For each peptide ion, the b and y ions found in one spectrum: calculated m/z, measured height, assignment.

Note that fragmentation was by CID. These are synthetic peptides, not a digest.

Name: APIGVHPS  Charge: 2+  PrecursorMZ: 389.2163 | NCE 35
169.097:150 b2
203.103:150 y2
282.181:100 b3
305.171:190 y6^2+
336.695:10 b7^2+
339.203:40 b4
340.162:80 y3
353.698:1000 y7^2+
438.271:50 b5
439.230:60 y4
496.251:470 y5
575.330:160 b6
609.336:440 y6
706.388:20 y7

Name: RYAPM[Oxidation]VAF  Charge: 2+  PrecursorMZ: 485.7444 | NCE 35
166.086:140 y1
237.123:70 y2
320.172:40 b2
336.192:20 y3
367.686:190 b6^2+
391.209:50 b3
403.205:1000 b7^2+
580.280:50 y5
635.297:50 b5
734.365:150 b6
805.403:300 b7

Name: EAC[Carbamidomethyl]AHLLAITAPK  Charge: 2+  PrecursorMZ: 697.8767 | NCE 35
244.166:515 y2
300.689:88 y6^2+
315.203:162 y3
341.652:59 b6^2+
357.231:88 y7^2+
361.118:191 b3
398.195:88 b7^2+
413.773:103 y8^2+
416.250:397 y4
432.155:132 b4
433.713:15 b8^2+
482.303:206 y9^2+
517.821:132 y10^2+
529.334:279 y5
540.779:118 b10^2+
569.214:515 b5
576.298:29 b11^2+
597.837:721 y11^2+
600.372:618 y6
624.824:191 b12^2+
633.355:1000 y12^2+
682.298:897 b6
713.456:618 y7
795.382:368 b7
826.540:721 y8
866.419:309 b8
963.599:676 y9
979.503:559 b9
1034.636:323 y10
1080.551:191 b10
1151.588:309 b11
1194.666:88 y11
1248.641:147 b12
1265.703:441 y12

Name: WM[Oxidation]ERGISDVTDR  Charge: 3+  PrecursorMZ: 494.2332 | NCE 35
175.119:160 y1
245.635:50 y4^2+
290.146:80 y2
303.148:30 y5^2+
310.136:20 b4^2+
334.122:80 b2
338.647:30 b5^2+
346.664:140 y6^2+
391.194:830 y3
395.189:210 b6^2+
403.206:20 y7^2+
431.717:20 y8^2+
438.705:110 b7^2+
463.165:30 b3
490.262:170 y4
509.767:80 y9^2+
545.753:140 b9^2+
574.289:880 y10^2+
596.277:20 b10^2+
605.289:410 y5
619.266:30 b4
647.806:1000 y11^2+
653.790:100 b11^2+
676.287:60 b5
692.321:600 y6
789.371:130 b6
805.405:20 y7
862.427:20 y8
876.403:20 b7
991.430:30 b8

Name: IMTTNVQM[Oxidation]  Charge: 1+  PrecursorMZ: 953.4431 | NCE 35
294.112:210 y2
346.180:10 b3
393.180:180 y3
507.223:260 y4
561.270:150 b5
608.271:300 y5
660.339:1000 b6
709.319:570 y6
788.397:920 b7
840.359:60 y7

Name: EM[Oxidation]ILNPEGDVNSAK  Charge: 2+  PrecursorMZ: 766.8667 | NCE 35
277.085:20 b2
305.182:10 y3
345.674:10 y7^2+
390.169:50 b3
419.225:20 y4
458.722:20 y9^2+
503.253:40 b4
518.293:30 y5
572.286:20 y11^2+
617.296:110 b5
628.828:20 y12^2+
633.320:20 y6
690.342:80 y7
702.345:10 y13^2+
819.384:20 y8
843.392:20 b7
916.437:1000 y9
1015.440:10 b9
1030.480:360 y10
1114.509:10 b10
1143.564:90 y11
1256.648:40 y12

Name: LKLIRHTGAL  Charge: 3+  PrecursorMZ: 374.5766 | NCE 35
132.102:50 y1
203.139:20 y2
242.186:20 b2
260.160:20 y3
312.731:20 b5^2+
361.208:20 y4
381.261:20 b6^2+
431.785:50 b7^2+
440.772:200 y8^2+
460.295:130 b8^2+
495.814:1000 b9^2+
504.819:160 y9^2+

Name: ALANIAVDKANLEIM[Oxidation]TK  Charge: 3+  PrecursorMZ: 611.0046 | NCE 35
185.128:30 b2
256.166:20 b3
370.208:50 b4
375.707:10 y6^2+
395.196:30 y3
432.728:30 y7^2+
448.764:20 b9^2+
468.247:20 y8^2+
483.293:180 b5
484.282:90 b10^2+
508.280:90 y4
532.294:40 y9^2+
541.304:110 b11^2+
554.330:60 b6
589.808:220 y10^2+
597.846:60 b12^2+
637.323:170 y5
639.342:340 y11^2+
653.398:50 b7
662.367:60 b13^2+
674.861:810 y12^2+
718.909:20 b14^2+
731.403:220 y13^2+
750.407:70 y6
768.425:20 b8
788.424:350 y14^2+
792.427:20 b15^2+
823.943:1000 y15^2+
842.951:20 b16^2+
864.450:50 y7
880.485:10 y16^2+
896.520:10 b9
935.487:20 y8
967.557:20 b10

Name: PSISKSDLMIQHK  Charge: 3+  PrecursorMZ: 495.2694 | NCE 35
147.113:30 y1
185.092:130 b2
263.161:30 y4^2+
284.172:50 y2
298.176:60 b3
300.671:20 b6^2+
328.681:50 y5^2+
358.185:180 b7^2+
385.208:240 b4
412.230:100 y3
414.727:90 b8^2+
442.737:210 y7^2+
480.247:170 b9^2+
486.253:630 y8^2+
513.303:170 b5
525.314:270 y4
536.789:60 b10^2+
550.300:150 y9^2+
593.816:320 y10^2+
600.335:90 b6
650.358:860 y11^2+
656.355:220 y5
669.348:280 b12^2+
693.874:1000 y12^2+
715.362:120 b7
769.439:120 y6
828.446:50 b8
884.466:30 y7
959.487:40 b9
971.498:50 y8
1072.571:10 b10
1200.629:30 b11

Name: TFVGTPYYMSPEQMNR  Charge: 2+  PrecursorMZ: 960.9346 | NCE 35
348.192:20 b3
405.213:10 b4
420.202:40 y3
506.261:110 b5
548.261:40 y4
659.781:10 y10^2+
708.308:220 y11^2+
758.832:70 y12^2+
766.377:30 b7
774.356:400 y6
787.342:130 y13^2+
836.877:250 y14^2+
861.388:560 y7
929.440:40 b8
992.429:260 y8
1060.481:100 b9
1147.513:100 b10
1155.492:190 y9
1318.555:40 y10
1373.608:20 b12
1415.608:1000 y11
1516.656:30 y12
1573.677:70 y13
1632.707:20 b14
1746.750:20 b15

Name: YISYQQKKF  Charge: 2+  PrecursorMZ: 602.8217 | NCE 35
275.671:110 y4^2+
277.155:400 b2
294.181:200 y2
339.700:20 y5^2+
364.187:80 b3
421.232:20 y6^2+
422.276:100 y3
456.235:200 b7^2+
464.748:1000 y7^2+
520.282:760 b8^2+
521.290:160 y8^2+
527.250:60 b4
550.335:120 y4
655.309:90 b5
678.393:120 y5
783.367:120 b6
841.457:100 y6
911.462:270 b7
928.489:940 y7
1039.557:70 b8

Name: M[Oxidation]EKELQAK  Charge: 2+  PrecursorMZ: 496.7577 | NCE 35
147.113:80 y1
218.150:220 y2
267.615:80 b4^2+
277.085:180 b2
294.671:40 y5^2+
324.157:60 b5^2+
346.208:120 y3
358.719:240 y6^2+
388.186:140 b6^2+
405.180:120 b3
423.240:100 y7^2+
423.705:220 b7^2+
459.293:480 y4
534.223:300 b4
588.335:1000 y5
647.307:120 b5
716.430:640 y6
775.365:260 b6
845.473:80 y7
846.403:420 b7

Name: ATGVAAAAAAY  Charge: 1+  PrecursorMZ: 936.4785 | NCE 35
471.256:30 b6
537.267:20 y6
542.293:90 b7
608.304:20 y7
613.330:240 b8
684.367:580 b9
755.405:1000 b10

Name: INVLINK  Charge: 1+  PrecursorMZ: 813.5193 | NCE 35
228.134:50 b2
261.156:190 y2
327.203:900 b3
374.240:330 y3
440.287:1000 b4
487.324:270 y4
553.371:530 b5
586.392:300 y5
667.414:350 b6
700.435:120 y6